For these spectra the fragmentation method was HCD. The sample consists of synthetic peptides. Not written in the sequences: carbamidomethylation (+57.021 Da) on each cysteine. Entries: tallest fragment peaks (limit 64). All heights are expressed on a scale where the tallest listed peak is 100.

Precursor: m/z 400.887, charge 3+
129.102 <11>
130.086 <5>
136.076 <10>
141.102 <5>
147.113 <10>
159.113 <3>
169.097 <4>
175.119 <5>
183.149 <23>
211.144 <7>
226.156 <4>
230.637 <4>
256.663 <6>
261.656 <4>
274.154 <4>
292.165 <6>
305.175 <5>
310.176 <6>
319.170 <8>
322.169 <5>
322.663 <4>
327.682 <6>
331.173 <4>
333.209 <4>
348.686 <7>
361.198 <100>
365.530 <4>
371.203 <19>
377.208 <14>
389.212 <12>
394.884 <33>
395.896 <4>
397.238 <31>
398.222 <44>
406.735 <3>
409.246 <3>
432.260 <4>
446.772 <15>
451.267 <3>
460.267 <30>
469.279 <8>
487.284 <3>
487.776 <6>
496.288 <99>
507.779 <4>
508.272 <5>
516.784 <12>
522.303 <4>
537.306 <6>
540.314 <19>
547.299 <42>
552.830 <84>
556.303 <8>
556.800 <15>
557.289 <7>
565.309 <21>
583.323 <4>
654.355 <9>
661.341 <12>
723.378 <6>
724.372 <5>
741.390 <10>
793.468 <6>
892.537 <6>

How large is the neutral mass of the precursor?
1199.639 Da, calculated as (m/z − 1.00728) × 3.

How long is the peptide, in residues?
It contains 11 residues.

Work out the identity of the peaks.
141.10 = a2 | 169.10 = b2 | 175.12 = y1 | 226.16 = PK internal | 230.64 = y3++ | 261.66 = b6-H2O++ | 274.15 = y4++ | 319.17 = b7-NH3++ | 322.17 = y5-H2O++ | 322.66 = y5-NH3++ | 327.68 = b7++ | 331.17 = y5++ | 361.20 = y2 | 377.21 = y10+++ | 394.88 = precursor-H2O+++ | 451.27 = b5-H2O | 460.27 = y3 | 469.28 = b5 | 507.78 = y9-H2O++ | 508.27 = y9-NH3++ | 516.78 = y9++ | 522.30 = b6-H2O | 540.31 = b6 | 547.30 = y4 | 556.30 = y10-H2O++ | 556.80 = y10-NH3++ | 565.31 = y10++ | 583.32 = PKATAN internal | 654.36 = b7 | 661.34 = y5 | 723.38 = b8-H2O | 741.39 = b8

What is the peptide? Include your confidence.
  APKATANSVWR - secure